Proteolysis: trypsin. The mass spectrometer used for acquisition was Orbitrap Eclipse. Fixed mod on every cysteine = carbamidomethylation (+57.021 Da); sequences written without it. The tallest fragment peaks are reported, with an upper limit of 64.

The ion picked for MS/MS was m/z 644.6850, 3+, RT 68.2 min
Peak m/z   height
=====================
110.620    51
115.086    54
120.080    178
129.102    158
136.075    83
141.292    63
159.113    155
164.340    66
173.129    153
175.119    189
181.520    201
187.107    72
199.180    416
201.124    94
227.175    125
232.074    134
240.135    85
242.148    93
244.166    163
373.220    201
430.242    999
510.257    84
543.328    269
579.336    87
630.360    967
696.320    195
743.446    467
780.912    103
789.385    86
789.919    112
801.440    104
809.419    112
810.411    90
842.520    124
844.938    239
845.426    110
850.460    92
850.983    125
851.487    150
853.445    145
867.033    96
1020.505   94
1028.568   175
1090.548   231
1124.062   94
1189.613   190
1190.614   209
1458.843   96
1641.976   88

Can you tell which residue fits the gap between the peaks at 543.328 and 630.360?
gap=87.032; residue=serine (S); residue mass=87.032

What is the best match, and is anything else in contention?
LIQEYEKDAVISIGPTR (confidence 99%)

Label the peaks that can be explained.
136.075,imm(Y)
173.129,int IS-CO
175.119,y1
199.180,a2
201.124,int IS
227.175,b2
373.220,y3
430.242,y4
510.257,b8++
543.328,y5
630.360,y6
743.446,y7
842.520,y8
844.938,y15-NH3++
853.445,y15++
1028.568,y10
1090.548,b9
1189.613,b10
1190.614,b10 13C

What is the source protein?
Glycerophosphodiester phosphodiesterase family protein (TGME49_256090, S8F6R9), residues 213 to 229.

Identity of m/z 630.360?
You are looking at y6 at m/z 630.360, which corresponds to the last 6 residues (SIGPTR), charge 1+.

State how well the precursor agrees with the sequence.
m/z (calc) = 644.6861; error = -1.7 ppm.

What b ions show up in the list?
b2, b8, b9 and b10.